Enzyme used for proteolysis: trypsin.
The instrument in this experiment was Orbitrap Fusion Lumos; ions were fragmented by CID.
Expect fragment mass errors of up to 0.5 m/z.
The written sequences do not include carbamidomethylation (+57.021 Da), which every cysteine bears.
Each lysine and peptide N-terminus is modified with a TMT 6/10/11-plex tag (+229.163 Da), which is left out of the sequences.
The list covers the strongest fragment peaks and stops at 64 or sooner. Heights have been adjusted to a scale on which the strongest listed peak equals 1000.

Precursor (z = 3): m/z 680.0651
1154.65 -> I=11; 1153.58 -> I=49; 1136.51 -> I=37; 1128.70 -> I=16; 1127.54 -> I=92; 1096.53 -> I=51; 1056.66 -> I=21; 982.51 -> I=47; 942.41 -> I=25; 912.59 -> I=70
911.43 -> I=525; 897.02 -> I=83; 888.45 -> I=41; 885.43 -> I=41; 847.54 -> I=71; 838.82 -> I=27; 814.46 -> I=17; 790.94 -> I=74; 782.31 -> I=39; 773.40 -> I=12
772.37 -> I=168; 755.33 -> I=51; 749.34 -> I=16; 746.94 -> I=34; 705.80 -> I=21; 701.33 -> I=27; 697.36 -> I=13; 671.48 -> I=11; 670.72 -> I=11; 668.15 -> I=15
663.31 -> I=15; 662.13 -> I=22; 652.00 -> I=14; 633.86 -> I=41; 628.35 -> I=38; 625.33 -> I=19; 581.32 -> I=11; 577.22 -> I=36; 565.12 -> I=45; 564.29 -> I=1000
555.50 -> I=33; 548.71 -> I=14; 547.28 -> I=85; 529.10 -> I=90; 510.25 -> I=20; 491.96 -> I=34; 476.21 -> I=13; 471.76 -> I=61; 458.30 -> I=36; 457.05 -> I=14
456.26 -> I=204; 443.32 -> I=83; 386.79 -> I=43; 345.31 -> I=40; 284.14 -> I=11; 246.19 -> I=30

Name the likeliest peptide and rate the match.
* FVAPGALGNAPWVALVAR (0.99)

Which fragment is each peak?
246.19 is y2; 443.32 is b7 2+; 456.26 is y8 2+; 476.21 is b2; 491.96 is y9 2+; 529.10 is b9 2+ or y5; 547.28 is b3; 564.29 is b10 2+; 577.22 is y11 2+; 628.35 is y6; 633.86 is y12 2+; 701.33 is b5; 705.80 is b12 2+; 772.37 is b6; 773.40 is b6 M+1; 790.94 is b14 2+; 814.46 is y7; 847.54 is b15 2+; 885.43 is b7; 897.02 is b16 2+; 911.43 is y8; 912.59 is y8 M+1; 942.41 is b8; 982.51 is y9; 1056.66 is b9; 1096.53 is y10; 1127.54 is b10; 1128.70 is b10 M+1; 1136.51 is y11-NH3; 1153.58 is y11; 1154.65 is y11 M+1

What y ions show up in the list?
y2, y6, y7, y8, y9, y10, y11 and y12.

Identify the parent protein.
E3 ubiquitin-protein ligase RNF149 (Rnf149, Q3U2C5), residues 94 to 111.

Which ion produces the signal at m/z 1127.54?
The signal at m/z 1127.54 is annotated b10: the first 10 residues (FVAPGALGNA), charge 1+.

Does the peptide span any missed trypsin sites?
None present.